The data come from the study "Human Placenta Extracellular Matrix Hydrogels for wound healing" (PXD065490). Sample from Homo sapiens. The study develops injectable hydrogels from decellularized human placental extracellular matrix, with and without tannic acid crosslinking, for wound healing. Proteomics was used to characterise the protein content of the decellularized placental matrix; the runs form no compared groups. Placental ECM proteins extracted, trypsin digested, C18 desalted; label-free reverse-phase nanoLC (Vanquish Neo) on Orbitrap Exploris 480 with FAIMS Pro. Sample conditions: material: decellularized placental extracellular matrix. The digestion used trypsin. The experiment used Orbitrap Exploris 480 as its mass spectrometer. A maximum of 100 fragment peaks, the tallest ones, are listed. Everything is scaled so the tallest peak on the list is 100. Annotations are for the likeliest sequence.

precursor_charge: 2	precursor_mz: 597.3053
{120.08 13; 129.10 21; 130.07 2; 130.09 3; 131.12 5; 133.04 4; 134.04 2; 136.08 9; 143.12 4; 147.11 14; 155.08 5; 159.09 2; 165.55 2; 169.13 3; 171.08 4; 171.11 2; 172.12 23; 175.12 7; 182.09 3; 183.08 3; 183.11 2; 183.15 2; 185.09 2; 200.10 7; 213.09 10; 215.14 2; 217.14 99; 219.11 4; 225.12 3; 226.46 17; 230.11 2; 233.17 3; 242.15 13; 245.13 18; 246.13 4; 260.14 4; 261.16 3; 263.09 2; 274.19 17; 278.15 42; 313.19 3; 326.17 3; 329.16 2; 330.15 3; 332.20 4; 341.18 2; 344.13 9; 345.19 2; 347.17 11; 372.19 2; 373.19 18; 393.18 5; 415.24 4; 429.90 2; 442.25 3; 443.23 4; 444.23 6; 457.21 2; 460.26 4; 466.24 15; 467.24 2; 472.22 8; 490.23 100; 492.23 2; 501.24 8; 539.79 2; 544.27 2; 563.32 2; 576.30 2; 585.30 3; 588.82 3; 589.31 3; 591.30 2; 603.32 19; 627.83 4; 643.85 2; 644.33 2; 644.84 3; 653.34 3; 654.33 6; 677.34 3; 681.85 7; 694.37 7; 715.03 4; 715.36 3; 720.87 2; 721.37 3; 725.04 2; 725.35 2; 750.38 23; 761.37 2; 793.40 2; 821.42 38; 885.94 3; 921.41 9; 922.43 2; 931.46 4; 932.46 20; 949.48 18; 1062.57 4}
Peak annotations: 147.11 = y_1, 278.15 = y_2, 393.18 = y_3, 490.23 = y_4, 603.32 = y_5, 750.38 = y_6, 821.42 = y_7, 949.48 = y_8, 1062.57 = y_9, 245.13 = b_2, 373.19 = b_3, 444.23 = b_4, 591.30 = b_5, 129.10 = y_1-H2O, 130.09 = y_1-NH3, 260.14 = y_2-H2O, 472.22 = y_4-H2O, 585.30 = y_5-H2O, 932.46 = y_8-NH3, 466.24 = y_8-H2O++, 217.14 = a_2, 345.19 = a_3, 185.09 = int PD-CO, 200.10 = int QA, 213.09 = int PD, 219.11 = int AF, 233.17 = int FL-CO, 242.15 = int LQ, 261.16 = int FL, 313.19 = int LQA, 326.17 = int LPD, 332.20 = int AFL, 344.13 = int PDM, 347.17 = int QAF, 457.21 = int LPDM, 460.26 = int LQAF, 120.08 = immonium F
Leading candidate: MLQAFLPDMK - confident, 99%
Mods: none | Molecular formula: C54H88N12O14S2 | Monoisotopic mass: 1192.5984 Da | Share of listed intensity explained: 69% | Backbone bonds with an ion: 9 of 9 | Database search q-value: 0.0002 | Stretches of unproven order: none